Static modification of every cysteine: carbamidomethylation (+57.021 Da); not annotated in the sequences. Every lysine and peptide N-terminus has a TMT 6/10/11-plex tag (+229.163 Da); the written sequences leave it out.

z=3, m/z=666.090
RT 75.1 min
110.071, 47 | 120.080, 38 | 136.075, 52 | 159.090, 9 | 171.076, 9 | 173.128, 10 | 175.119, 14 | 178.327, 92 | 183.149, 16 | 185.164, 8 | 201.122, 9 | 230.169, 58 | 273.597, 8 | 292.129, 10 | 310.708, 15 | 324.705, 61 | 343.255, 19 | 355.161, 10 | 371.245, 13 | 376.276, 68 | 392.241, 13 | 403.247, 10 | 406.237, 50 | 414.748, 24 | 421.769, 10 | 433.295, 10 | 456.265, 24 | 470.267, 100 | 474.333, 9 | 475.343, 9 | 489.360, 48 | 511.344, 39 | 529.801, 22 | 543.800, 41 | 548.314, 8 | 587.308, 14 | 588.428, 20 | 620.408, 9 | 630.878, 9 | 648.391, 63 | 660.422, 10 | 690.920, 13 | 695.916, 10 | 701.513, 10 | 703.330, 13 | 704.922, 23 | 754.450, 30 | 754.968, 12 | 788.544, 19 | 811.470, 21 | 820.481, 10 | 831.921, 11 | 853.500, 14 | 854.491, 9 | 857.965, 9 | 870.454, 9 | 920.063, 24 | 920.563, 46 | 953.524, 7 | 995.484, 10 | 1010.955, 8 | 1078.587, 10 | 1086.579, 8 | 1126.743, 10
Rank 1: ELLREPAGLSLVLK
Reliability: 0.98
Molecular formula: C86[13C]8H164N20[15N]2O24; Backbone bonds with an ion: 7 of 13; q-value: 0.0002; Protein match: Connector enhancer of kinase suppressor of ras 1 (CNKSR1, Q969H4); Precursor neutral mass: 1995.248 Da
Peak labels:
230.169,intact tag
355.161,int. EPAG
371.245,b4^2
376.276,y1
489.360,y2
588.428,y3
660.422,p-17^3
695.916,b11-18^2
701.513,y4
704.922,b11^2
754.450,b12^2
788.544,y5
853.500,b5-17
1126.743,y9

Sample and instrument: This sample is of Homo sapiens origin. The digesting enzyme was trypsin. Spectra were acquired by HCD fragmentation; the instrument was Orbitrap Fusion Lumos.